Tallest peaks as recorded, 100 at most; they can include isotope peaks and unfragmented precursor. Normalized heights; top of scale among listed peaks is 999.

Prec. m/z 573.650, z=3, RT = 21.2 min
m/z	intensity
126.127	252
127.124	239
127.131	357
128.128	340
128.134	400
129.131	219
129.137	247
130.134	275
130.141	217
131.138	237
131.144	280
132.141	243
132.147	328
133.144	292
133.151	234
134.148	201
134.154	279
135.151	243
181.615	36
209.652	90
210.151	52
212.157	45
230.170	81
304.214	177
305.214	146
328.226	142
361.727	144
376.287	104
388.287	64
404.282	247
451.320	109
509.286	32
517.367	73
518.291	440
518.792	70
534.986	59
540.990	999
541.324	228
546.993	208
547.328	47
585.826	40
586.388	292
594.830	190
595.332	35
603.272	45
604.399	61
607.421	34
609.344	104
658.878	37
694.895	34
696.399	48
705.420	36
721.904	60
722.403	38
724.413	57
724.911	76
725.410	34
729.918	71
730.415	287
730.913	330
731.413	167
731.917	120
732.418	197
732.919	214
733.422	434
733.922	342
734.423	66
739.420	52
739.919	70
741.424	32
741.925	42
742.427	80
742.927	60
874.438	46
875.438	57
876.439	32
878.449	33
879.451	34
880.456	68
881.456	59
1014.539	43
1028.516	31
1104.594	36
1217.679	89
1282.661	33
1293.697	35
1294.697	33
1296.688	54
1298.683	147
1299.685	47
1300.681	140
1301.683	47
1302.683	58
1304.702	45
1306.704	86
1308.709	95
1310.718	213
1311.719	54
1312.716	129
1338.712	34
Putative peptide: (+304.21)-VIS(+79.97)PSEDRK(+304.21)
Conf.: almost certain, 98%
Modifications: a TMTpro tag on the N-terminus, phosphorylation on S3 and a TMTpro tag on K9 | Formula: C59[13C]14H126N15[15N]4O25P | Explained intensity: 59% | Bonds covered: 6 of 8 | Source protein: Protein kinase C alpha type (PRKCA, P17252) | Residues: 317-325 | Organism: Homo sapiens | Neutral mass: 1717.928 Da | Order taken from the database: P4-E6
Interpreted peaks:
y1: 451.320
y2: 607.421
y2++: 304.214
y3++: 361.727
y6++: 518.291
b1: 404.282
b2: 517.367
y3-NH3: 705.420
y6-H2O++: 509.286
y7-H3PO4: 1104.594
y8-H3PO4: 1217.679
y8-H3PO4++: 609.344
b3-H3PO4: 586.388
b7-H3PO4: 1014.539
b8-H3PO4++: 585.826
a1: 376.287
precursor-H3PO4+++: 540.990
intact tag: 305.214
reporter: 126.127
reporter: 127.124
reporter: 127.131
reporter: 128.128
reporter: 128.134
reporter: 129.131
reporter: 129.137
reporter: 130.134
reporter: 130.141
reporter: 131.138
reporter: 131.144
reporter: 132.141
reporter: 132.147
reporter: 133.144
reporter: 133.151
reporter: 134.148
reporter: 134.154
reporter: 135.151
y6++ M+1: 518.792
precursor-H3PO4+++ M+1: 541.324

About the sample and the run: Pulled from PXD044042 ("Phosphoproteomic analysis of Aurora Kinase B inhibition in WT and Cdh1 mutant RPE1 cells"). The sample derives from Homo sapiens. Sample conditions: strain: RPE1; material: cells; tmt mix: wild type and Cdh1 mutant, barasertib and untreated. Peptides were produced with trypsin as the protease. Acquired on Orbitrap Eclipse with HCD.